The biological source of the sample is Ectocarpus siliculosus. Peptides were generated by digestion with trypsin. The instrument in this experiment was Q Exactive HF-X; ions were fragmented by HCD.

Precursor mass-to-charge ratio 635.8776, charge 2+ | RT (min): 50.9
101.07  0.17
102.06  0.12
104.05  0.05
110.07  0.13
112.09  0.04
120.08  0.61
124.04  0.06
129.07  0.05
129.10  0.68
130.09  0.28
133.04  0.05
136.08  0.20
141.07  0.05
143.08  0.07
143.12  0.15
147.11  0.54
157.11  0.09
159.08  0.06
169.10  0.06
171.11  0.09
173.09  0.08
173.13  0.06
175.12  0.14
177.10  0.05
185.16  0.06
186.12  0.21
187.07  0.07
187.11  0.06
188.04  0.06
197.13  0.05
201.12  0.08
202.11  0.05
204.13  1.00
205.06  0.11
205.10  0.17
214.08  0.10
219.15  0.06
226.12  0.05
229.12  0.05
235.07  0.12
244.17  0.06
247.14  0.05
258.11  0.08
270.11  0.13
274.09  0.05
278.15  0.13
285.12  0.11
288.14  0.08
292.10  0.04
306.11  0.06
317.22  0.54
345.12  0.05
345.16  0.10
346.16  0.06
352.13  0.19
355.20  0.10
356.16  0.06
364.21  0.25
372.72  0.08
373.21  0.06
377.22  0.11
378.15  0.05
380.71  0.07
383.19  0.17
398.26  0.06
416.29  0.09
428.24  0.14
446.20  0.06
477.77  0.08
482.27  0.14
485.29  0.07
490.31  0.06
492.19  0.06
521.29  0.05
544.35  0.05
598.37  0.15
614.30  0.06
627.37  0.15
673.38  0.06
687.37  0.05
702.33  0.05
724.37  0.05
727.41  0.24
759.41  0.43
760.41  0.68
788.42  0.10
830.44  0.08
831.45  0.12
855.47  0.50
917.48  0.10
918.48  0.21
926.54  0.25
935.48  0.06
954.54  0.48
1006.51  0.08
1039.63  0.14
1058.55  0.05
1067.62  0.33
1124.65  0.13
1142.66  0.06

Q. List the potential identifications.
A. RQISLEQVLGK
Certainty: 99%
Also possible: nothing close

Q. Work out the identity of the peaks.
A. imm(Q) at 101.07 | imm(E) at 102.06 | imm(R-NH3) at 112.09 | y1-H2O at 129.10 | y1-NH3 at 130.09 | y1 at 147.11 | y2-H2O at 186.12 | y2-NH3 at 187.11 | y2 at 204.13 | y3 at 317.22 | b6-H2O(2+) at 355.20 | b6(2+) at 364.21 | b3 at 398.26 | y4 at 416.29 | b7(2+) at 428.24 | b8(2+) at 477.77 | b4 at 485.29 | y5 at 544.35 | b5 at 598.37 | prec-NH3(2+) at 627.37 | y6 at 673.38 | b6 at 727.41 | b7 at 855.47 | a8 at 926.54 | b8 at 954.54 | a9 at 1039.63 | b9 at 1067.62 | b10 at 1124.65
Another precursor seems to contribute: FGM(ox)SAPGDIVMK/2 at m/z 634.80, with b2 at 205.10 | y2 at 278.15 | b3 at 352.13 | y3 at 377.22 | y4 at 490.31 | y7 at 759.41 | y8 at 830.44 | y9 at 917.48